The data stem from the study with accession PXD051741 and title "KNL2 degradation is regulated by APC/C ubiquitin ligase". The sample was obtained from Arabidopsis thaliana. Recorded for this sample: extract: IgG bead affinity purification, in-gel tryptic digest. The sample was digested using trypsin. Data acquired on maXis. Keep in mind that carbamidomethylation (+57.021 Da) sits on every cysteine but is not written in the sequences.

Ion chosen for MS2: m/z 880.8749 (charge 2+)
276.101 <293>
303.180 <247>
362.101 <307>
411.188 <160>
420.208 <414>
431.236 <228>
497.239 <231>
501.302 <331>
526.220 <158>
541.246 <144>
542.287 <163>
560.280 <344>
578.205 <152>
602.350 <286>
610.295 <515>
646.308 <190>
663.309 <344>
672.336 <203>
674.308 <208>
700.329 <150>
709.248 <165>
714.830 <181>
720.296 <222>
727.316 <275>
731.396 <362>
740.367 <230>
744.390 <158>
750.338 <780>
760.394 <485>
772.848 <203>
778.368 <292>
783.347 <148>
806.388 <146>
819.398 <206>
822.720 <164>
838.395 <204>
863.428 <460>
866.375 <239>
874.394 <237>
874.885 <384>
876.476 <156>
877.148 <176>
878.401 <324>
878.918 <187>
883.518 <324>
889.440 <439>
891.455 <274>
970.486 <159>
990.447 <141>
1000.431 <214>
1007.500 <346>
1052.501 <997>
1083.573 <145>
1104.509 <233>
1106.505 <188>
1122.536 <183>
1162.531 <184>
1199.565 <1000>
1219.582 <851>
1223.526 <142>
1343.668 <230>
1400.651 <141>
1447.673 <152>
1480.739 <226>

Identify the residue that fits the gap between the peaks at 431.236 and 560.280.
Gap: 129.044 | Match: glutamate (E) | Residue mass: 129.043

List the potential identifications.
{"MDDAEFYESLEQQR": "99%"}

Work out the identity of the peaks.
1199.565 y9, 1052.501 y8, 760.394 y6, 889.440 y7, 560.280 y4, 362.101 b3, 303.180 y2, 431.236 y3, 709.248 b6, 700.329 y11^2+

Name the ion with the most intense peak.
For m/z 1199.565, the assignment is y9: the last 9 residues (FYESLEQQR), charge 1+.

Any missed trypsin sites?
It has none.

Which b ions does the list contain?
b3 and b6.

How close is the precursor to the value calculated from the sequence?
The m/z calculates to 880.8752, so the error is -0.4 ppm.